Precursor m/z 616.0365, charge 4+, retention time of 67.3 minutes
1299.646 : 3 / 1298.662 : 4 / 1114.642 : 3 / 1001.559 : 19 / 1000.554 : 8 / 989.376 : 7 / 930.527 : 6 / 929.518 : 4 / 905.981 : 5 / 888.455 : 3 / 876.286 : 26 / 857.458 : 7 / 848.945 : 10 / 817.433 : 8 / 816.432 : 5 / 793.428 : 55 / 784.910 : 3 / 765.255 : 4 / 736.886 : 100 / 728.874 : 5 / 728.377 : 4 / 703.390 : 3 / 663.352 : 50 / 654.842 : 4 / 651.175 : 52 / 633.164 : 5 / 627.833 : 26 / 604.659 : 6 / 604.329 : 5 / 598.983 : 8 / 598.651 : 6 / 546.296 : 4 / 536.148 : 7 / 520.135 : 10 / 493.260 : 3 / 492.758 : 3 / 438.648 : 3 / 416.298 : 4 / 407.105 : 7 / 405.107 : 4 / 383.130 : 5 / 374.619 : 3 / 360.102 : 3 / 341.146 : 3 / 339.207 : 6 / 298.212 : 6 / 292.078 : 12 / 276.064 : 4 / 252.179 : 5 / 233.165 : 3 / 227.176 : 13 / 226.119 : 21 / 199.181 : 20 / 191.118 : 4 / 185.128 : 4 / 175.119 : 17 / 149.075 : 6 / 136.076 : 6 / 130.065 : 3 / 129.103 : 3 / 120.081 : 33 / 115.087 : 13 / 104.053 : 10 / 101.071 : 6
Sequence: MC(cam)DEDPQLFAYNFREELKR
ID confidence: firm
Modified residues: carbamidomethylation on C2; Molecular formula: C107H161N29O34S2; Error: -1.3 ppm; Share of listed intensity explained: 74%; Taxon: Homo sapiens; Measured neutral mass: 2460.117 Da; Order not fixed by the main ion series: M1-C2, N12-E16, L17-K18
Labelled peaks: 101.071 [imm. Q], 104.053 [imm. M], 120.081 [imm. F], 136.076 [imm. Y], 175.119 [y1], 226.119 [internal PQ], 276.064 [internal C(cam)D], 292.078 [b2], 341.146 [internal DPQ], 360.102 [internal DED], 405.107 [internal C(cam)DE], 407.105 [b3], 416.298 [y3], 520.135 [internal C(cam)DED], 536.148 [b4], 546.296 [y8^2+], 604.329 [y14^3+], 604.659 [y14^3+ 13C], 627.833 [y9^2+], 633.164 [b5-18], 651.175 [b5], 654.842 [y10-17^2+], 663.352 [y10^2+], 728.377 [y11-17^2+], 728.874 [y11-17^2+ 13C], 736.886 [y11^2+], 784.910 [y12-17^2+], 793.428 [y12^2+], 848.945 [y13-17^2+], 857.458 [y13^2+], 876.286 [b7], 905.981 [y14^2+], 989.376 [b8]

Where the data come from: Organism of origin: Homo sapiens. The protein sample was treated with trypsin for digestion. Precursors were fragmented using HCD.